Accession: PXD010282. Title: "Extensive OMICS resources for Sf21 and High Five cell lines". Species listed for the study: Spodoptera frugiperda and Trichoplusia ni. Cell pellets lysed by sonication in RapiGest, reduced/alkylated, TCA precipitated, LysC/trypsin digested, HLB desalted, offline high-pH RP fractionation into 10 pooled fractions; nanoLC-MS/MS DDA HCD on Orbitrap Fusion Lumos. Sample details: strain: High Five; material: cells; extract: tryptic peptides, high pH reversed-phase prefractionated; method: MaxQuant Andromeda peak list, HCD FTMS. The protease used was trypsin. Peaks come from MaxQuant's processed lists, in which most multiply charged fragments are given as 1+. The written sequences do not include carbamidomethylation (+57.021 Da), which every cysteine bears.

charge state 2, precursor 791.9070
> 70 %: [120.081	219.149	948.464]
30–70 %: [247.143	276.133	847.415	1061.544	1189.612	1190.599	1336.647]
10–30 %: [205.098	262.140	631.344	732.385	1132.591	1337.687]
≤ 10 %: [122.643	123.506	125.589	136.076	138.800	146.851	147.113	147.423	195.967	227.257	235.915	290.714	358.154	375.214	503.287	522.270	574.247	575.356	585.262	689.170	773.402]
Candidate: FVFGALTDTQQIDK
Reliability: 99%
Modified residues: none | Formula: C72H111N17O23 | Error: -2.8 ppm | Explained intensity: 78% | Cleavages seen: 11 of 13 | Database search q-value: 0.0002 | Organism: Trichoplusia ni | Precursor neutral mass: 1581.799 Da
Annotated peaks:
mz,ion
147.11,y1
262.14,y2
503.29,y4
631.34,y5
732.39,y6
847.42,y7
948.46,y8
1061.54,y9
1132.59,y10
1189.61,y11
247.14,b2
522.27,b5
1190.60,b11-H2O
219.15,a2
205.10,internal-FG
276.13,internal-FGA
120.08,immonium F